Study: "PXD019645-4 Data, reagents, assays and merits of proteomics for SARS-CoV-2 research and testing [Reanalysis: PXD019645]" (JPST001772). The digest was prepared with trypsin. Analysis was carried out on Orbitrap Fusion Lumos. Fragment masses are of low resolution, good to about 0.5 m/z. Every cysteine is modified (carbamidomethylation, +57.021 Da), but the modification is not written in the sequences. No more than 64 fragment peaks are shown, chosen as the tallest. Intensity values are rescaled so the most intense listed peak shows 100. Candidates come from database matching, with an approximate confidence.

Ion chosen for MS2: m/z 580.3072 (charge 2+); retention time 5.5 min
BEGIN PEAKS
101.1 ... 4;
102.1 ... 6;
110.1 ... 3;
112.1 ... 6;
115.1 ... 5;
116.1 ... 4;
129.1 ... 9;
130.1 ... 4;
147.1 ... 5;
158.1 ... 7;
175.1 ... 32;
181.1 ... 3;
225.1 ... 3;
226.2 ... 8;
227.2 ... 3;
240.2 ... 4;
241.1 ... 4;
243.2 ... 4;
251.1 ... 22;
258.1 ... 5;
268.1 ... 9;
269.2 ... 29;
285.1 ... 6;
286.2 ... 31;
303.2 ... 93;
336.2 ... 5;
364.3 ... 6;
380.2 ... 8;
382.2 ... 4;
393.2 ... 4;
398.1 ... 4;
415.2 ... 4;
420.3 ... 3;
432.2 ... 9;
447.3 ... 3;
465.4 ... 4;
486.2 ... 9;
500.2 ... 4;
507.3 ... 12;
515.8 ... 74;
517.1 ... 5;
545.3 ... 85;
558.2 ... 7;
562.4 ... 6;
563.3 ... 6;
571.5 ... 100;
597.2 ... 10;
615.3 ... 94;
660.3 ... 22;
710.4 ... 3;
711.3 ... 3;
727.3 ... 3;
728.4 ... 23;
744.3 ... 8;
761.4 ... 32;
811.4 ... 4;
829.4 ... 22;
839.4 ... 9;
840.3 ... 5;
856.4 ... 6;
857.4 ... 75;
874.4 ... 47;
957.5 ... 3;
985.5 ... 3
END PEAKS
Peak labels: a1 = 102.1; y1-NH3 = 158.1; y1 = 175.1; b4++ = 251.1; a2 = 258.1; b2-H2O = 268.1; b2-NH3 = 269.2; y2-H2O = 285.1; b2 = 286.2; y2 = 303.2; b3-NH3 = 382.2; y3-NH3 = 415.2; y3 = 432.2; b4 = 500.2; y8-H2O++ or y8-NH3++ = 507.3; y8++ = 515.8; y4 = 545.3; precursor-H2O++ = 571.5; b5-H2O = 597.2; b5 = 615.3; y5 = 660.3; b6-H2O = 710.4; b6 = 728.4; y6-NH3 = 744.3; y6 = 761.4; a7 = 829.4; b7-H2O = 839.4; y7-H2O = 856.4; b7 = 857.4; y7 = 874.4; b8 = 985.5
Candidate: ERLTDLEQR (0.99)
Modifications: none; Monoisotopic mass: 1158.5993 Da; Precursor error: +0.5 ppm; Bonds covered: 8 of 8; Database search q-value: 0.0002; Observed mass: 1158.600 Da